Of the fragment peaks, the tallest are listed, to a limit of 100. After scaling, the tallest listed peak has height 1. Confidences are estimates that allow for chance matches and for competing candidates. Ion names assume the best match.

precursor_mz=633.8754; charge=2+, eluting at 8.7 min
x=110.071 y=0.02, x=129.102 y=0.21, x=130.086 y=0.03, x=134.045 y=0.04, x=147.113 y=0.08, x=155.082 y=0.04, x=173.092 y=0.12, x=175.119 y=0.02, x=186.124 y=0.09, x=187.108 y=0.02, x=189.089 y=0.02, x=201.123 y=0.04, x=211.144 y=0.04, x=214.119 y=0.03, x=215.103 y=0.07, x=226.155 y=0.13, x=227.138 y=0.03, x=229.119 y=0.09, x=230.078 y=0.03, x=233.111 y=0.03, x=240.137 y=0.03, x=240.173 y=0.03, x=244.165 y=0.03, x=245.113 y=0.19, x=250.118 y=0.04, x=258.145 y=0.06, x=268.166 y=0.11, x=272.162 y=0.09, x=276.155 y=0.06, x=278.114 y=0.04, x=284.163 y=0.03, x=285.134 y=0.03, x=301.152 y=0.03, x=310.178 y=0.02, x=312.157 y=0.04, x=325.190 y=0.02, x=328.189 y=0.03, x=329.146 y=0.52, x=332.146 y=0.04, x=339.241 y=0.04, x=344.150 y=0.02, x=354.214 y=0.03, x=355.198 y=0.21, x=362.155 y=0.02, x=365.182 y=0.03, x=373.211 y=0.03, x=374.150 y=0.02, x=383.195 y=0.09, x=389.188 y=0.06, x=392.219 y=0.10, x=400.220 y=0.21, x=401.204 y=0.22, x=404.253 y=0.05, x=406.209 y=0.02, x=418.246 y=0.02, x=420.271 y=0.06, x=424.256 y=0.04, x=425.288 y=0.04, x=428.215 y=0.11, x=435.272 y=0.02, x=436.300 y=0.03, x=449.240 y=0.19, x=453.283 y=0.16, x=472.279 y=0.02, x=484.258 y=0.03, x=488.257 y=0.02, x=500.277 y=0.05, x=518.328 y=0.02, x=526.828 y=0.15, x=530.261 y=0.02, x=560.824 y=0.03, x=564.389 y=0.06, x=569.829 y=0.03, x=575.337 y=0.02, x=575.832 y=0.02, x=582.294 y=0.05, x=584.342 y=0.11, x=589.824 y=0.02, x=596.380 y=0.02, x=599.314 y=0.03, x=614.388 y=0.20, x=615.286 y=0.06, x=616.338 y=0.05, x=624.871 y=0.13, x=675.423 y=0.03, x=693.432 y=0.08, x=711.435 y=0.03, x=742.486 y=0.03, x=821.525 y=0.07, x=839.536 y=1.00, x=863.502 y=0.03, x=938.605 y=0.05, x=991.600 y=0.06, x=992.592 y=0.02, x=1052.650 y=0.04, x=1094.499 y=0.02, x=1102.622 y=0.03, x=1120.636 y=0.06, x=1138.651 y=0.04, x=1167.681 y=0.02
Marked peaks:
- y1, 147.11
- y2, 276.16
- y3, 404.25
- y5, 614.39
- y6, 742.49
- y7, 839.54
- y7^2+, 420.27
- y8, 938.61
- y9, 1052.65
- y9^2+, 526.83
- y10, 1167.68
- y10^2+, 584.34
- b2, 215.10
- b3, 329.15
- b4, 428.22
- b8, 863.50
- b9, 991.60
- b10, 1120.64
- b10^2+, 560.82
- y1-H2O, 129.10
- y1-NH3, 130.09
- y2-H2O, 258.15
- y5-H2O, 596.38
- y7-H2O, 821.53
- y10-H2O^2+, 575.34
- y10-NH3^2+, 575.83
- b10-H2O, 1102.62
- a2, 187.11
- a3, 301.15
- a4, 400.22
- precursor-H2O^2+, 624.87
- NV-CO internal, 186.12
- PI internal, 211.14
- NV internal, 214.12
- PK internal, 226.16
- DN internal, 230.08
- KPI internal, 339.24
- PKPIK internal, 564.39
- PKPIKE internal, 693.43
Assignment: VDNVPKPIKEK (confidence 99%)
Calculated mass: 1265.7343 Da
Bonds covered: 9 of 10
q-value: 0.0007
Cleavage: one end was not made by the enzyme
Order taken from the database: P7-I8

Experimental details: Label-free proteomics of sulfate-reducing bacteria grown on different alcohols as electron donors, with lactate as a non-alcohol control, to identify the alcohol dehydrogenases and aldehyde oxidoreductases used. Desulfofundulus kuznetsovii TPOSR was grown on methanol, ethanol, propanediols, butanol, pentanol and heptanol, with and without cobalt and vitamin B12. Desulfofundulus australicum and Solidesulfovibrio carbinolicus were grown on methanol, ethanol and lactate, in biological triplicates. The proteins were cleaved with trypsin. Data were collected with HCD fragmentation on Orbitrap Exploris 480.